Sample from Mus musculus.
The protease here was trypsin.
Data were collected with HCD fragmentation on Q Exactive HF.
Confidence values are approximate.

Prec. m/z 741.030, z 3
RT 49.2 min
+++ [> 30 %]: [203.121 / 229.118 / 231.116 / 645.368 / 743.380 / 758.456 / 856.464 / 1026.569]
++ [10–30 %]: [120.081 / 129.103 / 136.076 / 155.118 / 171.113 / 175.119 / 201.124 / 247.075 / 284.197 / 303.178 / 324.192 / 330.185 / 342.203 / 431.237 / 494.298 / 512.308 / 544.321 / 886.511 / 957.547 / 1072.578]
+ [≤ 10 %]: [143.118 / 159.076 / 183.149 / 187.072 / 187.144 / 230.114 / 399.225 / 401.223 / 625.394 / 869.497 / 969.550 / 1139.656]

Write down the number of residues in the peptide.
Residues: 19.

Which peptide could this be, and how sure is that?
1. VMVATQQEMMDAQLTLQQR, 99%

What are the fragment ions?
y1 (175.119), y2 (303.178), y3 (431.237), y4 (544.321), y5 (645.368), y6 (758.456), y7 (886.511), y8 (957.547), y9 (1072.578), b2 (231.116), b3 (330.185), b4 (401.223), a2 (203.121), int VA-CO (143.118), int DA-CO (159.076), int VA (171.113), int DA (187.072), int TQ (230.114), int MD (247.075)

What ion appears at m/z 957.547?
The signal at m/z 957.547 corresponds to y8, namely the last 8 residues (AQLTLQQR), charge 1+.

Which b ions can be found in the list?
b2, b3 and b4.